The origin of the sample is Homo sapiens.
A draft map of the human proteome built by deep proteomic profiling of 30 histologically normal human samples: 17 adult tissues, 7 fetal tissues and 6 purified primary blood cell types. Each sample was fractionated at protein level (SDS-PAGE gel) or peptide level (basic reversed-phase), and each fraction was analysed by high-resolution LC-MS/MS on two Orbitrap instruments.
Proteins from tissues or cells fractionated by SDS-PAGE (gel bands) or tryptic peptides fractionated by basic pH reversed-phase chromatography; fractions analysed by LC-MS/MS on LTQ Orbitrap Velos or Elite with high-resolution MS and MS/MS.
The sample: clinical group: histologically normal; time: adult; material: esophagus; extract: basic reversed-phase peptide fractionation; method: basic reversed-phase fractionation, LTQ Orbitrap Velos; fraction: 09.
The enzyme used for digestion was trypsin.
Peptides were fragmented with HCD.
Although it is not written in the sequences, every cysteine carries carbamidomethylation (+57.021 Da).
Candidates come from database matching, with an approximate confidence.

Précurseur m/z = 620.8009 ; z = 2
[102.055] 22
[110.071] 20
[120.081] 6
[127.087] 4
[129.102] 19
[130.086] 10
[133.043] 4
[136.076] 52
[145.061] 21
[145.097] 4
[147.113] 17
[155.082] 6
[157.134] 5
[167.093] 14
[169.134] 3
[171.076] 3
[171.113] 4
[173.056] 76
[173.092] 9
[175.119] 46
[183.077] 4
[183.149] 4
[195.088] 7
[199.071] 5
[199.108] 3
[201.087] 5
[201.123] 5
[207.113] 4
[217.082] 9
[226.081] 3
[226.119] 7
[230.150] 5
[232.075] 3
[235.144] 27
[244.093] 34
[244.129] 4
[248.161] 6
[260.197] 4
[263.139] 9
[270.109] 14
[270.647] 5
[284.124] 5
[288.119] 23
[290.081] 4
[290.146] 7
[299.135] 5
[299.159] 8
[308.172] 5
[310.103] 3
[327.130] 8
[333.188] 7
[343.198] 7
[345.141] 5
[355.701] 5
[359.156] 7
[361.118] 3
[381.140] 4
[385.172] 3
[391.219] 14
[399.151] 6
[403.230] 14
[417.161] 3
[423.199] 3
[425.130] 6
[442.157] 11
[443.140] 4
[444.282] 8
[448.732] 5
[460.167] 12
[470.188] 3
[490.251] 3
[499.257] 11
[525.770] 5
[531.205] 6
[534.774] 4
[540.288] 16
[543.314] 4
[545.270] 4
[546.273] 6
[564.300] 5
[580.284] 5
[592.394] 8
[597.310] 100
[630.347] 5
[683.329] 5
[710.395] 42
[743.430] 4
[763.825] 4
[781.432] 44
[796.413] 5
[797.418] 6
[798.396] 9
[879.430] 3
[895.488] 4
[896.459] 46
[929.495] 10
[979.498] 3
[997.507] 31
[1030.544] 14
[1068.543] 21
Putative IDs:
  (carb)-EATDAIGHLDR: high, 99%
Modifications: carbamylation on the N-terminus
Calculated mass: 1239.5844 Da
Mass error: +2.3 ppm
Explained intensity: 67%
Bond coverage: 10 of 10
From protein: Interleukin enhancer-binding factor 3 (ILF3, Q12906)
Position in protein: 298-308
Protein's organism: Homo sapiens
Neutral mass: 1239.587 Da
Stretches of unproven order: none
Peak annotations:
imm. E: 102.055
imm. H: 110.071
a1+: 145.061
int(AT-CO): 145.097
int(AT-H2O): 155.082
int(GH-CO): 167.093
int(IG): 171.113
b1+: 173.056
int(AT): 173.092
y1+: 175.119
int(GH): 195.088
int(TD-H2O): 199.071
int(TD): 217.082
b2-H2O+: 226.081
b2+: 244.093
int(ATD-H2O): 270.109
int(ATD): 288.119
y2+: 290.146
y5++: 299.159
int(IGH): 308.172
b3-H2O+: 327.130
b3+: 345.141
y6++: 355.701
int(ATDA): 359.156
y7++: 391.219
y3+: 403.230
int(GHLD): 423.199
b4-H2O+: 442.157
y8++: 448.732
b4+: 460.167
y9-H2O++: 490.251
y9++: 499.257
y10-H2O++: 525.770
b5+: 531.205
y10++: 534.774
y4+: 540.288
y5-NH3+: 580.284
y5+: 597.310
y6+: 710.395
y7+: 781.432
y8-NH3+: 879.430
y8+: 896.459
y9-H2O+: 979.498
y9+: 997.507
y10+: 1068.543